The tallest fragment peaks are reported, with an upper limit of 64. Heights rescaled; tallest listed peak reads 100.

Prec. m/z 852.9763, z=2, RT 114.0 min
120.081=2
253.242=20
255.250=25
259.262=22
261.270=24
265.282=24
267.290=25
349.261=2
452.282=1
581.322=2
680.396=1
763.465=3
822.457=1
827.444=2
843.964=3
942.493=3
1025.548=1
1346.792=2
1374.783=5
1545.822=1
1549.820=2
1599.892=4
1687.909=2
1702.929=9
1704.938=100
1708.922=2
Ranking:
#1 [TMTpro]-FEVFDK[TMTpro]PQS [good, 90%]
Modified residues: a TMTpro tag on the N-terminus and a TMTpro tag on K6 | Chemical formula: C67[13C]14H123N13[15N]4O22 | Theoretical neutral mass: 1703.9380 Da | Precursor error: +0.0 ppm | Matched intensity: 44% | Bond coverage: 6 of 8 | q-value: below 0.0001
Annotation: 120.081 is imm. F, 452.282 is b1, 581.322 is b2, 680.396 is b3, 763.465 is y4, 843.964 is p-H2O^2, 942.493 is b5, 1025.548 is y6, 1346.792 is a6, 1374.783 is b6, 1599.892 is b8, 1704.938 is p

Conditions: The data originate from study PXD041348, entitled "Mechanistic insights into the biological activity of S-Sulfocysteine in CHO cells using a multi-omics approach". Organism: Cricetulus griseus. Sample details: run type: fraction series; strain: CHO-K1 GS; material: cells; extract: tryptic peptides, high pH reversed-phase fraction; fraction: fraction 3. Proteins were cut into peptides with trypsin. Mass spectrometer used: timsTOF Pro.